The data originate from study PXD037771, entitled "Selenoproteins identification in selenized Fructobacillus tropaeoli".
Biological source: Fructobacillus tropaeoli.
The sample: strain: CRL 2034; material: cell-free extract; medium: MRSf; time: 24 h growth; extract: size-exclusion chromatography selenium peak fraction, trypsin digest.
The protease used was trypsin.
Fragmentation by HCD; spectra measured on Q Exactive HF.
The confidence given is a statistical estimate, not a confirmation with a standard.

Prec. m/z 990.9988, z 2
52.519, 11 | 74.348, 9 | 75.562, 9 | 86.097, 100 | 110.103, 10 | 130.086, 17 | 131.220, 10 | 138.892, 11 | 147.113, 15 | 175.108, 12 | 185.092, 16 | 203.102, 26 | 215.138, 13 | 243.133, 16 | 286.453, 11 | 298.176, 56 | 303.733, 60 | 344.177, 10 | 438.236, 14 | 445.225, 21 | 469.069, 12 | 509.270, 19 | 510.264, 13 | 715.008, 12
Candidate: TTIETDAALTQAQQAYQK
Posterior probability: 90%
Alternative assignments: none found
Chemical formula: C84H137N23O32
Calculated monoisotopic mass: 1979.9800 Da
Intensity explained: 65%
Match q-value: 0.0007
Protein match: DUF1542 domain-containing protein (FTRO_0010680, A0A3F3GW66)
Organism: Fructobacillus tropaeoli
Fragment ions: 86.097 [immonium L/I]; 298.176 [b3-H2O]; 203.102 [b2]; 445.225 [b4]; 509.270 [y4]; 130.086 [y1-NH3]; 243.133 [int IE]; 185.092 [b2-H2O]; 147.113 [y1]; 438.236 [y3]; 215.138 [int TI]; 175.108 [a2]